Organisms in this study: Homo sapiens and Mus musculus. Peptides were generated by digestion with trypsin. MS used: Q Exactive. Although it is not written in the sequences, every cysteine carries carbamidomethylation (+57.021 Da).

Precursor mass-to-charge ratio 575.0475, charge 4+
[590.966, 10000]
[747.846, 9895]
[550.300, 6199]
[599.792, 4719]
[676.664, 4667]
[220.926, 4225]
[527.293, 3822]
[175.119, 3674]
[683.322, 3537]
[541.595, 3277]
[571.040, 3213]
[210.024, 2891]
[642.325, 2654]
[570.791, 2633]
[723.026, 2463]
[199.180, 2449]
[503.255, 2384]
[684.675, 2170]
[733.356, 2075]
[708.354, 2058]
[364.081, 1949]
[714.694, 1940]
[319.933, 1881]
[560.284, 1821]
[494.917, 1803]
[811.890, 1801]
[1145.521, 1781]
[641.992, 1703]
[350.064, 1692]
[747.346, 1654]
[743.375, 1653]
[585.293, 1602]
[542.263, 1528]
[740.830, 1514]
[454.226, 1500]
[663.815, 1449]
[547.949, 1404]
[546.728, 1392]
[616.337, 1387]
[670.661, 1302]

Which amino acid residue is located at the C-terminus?
Arginine, R.

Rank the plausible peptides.
  LRQEEREQEQRQALEQAR (very strong)

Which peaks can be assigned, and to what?
y14³⁺: 590.966
y9²⁺: 550.300
b9²⁺: 599.792
y16³⁺: 676.664
b4: 527.293
y1: 175.119
precursor-NH3⁴⁺ M+1: 571.040
b15³⁺ M+1: 642.325
precursor-NH3⁴⁺: 570.791
y4: 503.255
b16³⁺: 684.675
b11-NH3²⁺: 733.356
b17³⁺: 708.354
b11³⁺: 494.917
b15³⁺: 641.992
y12²⁺: 743.375
internal-QEQR: 542.263
b10²⁺: 663.815
y13³⁺: 547.949
y5: 616.337

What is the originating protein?
Small ribosomal subunit protein mS26 (MRPS26, Q9BYN8, Homo sapiens), residues 124 to 141.

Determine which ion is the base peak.
m/z: 590.966 | Ion: y14³⁺ | Description: the last 14 residues (EREQEQRQALEQAR), charge 3+

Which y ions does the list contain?
y1, y4, y5, y9, y12, y13, y14 and y16.